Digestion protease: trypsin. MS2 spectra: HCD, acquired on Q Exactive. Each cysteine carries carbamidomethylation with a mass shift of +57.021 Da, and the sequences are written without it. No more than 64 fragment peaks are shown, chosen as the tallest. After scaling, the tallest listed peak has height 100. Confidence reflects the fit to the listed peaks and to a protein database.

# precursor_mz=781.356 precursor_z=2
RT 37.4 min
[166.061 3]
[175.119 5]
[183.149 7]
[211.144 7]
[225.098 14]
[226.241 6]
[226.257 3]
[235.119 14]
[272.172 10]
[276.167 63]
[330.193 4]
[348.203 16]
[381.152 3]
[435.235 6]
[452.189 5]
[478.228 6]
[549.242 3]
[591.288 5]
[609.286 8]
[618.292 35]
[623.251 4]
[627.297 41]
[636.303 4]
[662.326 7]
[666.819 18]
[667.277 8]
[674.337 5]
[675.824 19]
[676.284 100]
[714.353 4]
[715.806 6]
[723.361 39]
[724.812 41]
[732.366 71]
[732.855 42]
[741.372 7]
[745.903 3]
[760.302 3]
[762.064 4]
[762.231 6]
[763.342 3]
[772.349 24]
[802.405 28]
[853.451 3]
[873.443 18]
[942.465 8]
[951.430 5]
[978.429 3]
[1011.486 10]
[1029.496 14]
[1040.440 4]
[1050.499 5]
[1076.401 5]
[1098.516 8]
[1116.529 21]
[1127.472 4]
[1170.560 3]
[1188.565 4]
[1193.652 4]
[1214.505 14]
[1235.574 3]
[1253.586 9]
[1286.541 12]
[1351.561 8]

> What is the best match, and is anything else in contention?
IPHSSS[Phospho]APNLSDTR (prob. 98%)

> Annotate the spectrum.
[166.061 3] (unassigned)
[175.119 5] (y(1))
[183.149 7] (a(2))
[211.144 7] (b(2))
[225.098 14] (int HS)
[226.241 6] (unassigned)
[226.257 3] (unassigned)
[235.119 14] (int PH)
[272.172 10] (unassigned)
[276.167 63] (y(2))
[330.193 4] (b(3)-H2O)
[348.203 16] (b(3))
[381.152 3] (unassigned)
[435.235 6] (b(4))
[452.189 5] (unassigned)
[478.228 6] (y(4))
[549.242 3] (unassigned)
[591.288 5] (b(6)-H3PO4)
[609.286 8] (unassigned)
[618.292 35] (unassigned)
[623.251 4] (unassigned)
[627.297 41] (y(12)-H3PO4++)
[636.303 4] (unassigned)
[662.326 7] (b(7)-H3PO4)
[666.819 18] (unassigned)
[667.277 8] (y(12)-H2O++)
[674.337 5] (unassigned)
[675.824 19] (y(13)-H3PO4++)
[676.284 100] (y(12)++)
[714.353 4] (unassigned)
[715.806 6] (y(13)-H2O++)
[723.361 39] (unassigned)
[724.812 41] (y(13)++)
[732.366 71] (precursor-H3PO4++)
[732.855 42] (unassigned)
[741.372 7] (unassigned)
[745.903 3] (unassigned)
[760.302 3] (b(7))
[762.064 4] (unassigned)
[762.231 6] (unassigned)
[763.342 3] (unassigned)
[772.349 24] (precursor-H2O++)
[802.405 28] (y(7))
[853.451 3] (unassigned)
[873.443 18] (y(8))
[942.465 8] (y(9)-H3PO4)
[951.430 5] (unassigned)
[978.429 3] (unassigned)
[1011.486 10] (unassigned)
[1029.496 14] (y(10)-H3PO4)
[1040.440 4] (y(9))
[1050.499 5] (unassigned)
[1076.401 5] (unassigned)
[1098.516 8] (unassigned)
[1116.529 21] (y(11)-H3PO4)
[1127.472 4] (y(10))
[1170.560 3] (unassigned)
[1188.565 4] (b(12)-H3PO4)
[1193.652 4] (unassigned)
[1214.505 14] (y(11))
[1235.574 3] (unassigned)
[1253.586 9] (y(12)-H3PO4)
[1286.541 12] (b(12))
[1351.561 8] (y(12))

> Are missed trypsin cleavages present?
None present.

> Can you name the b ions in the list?
b2, b3, b4, b7 and b12.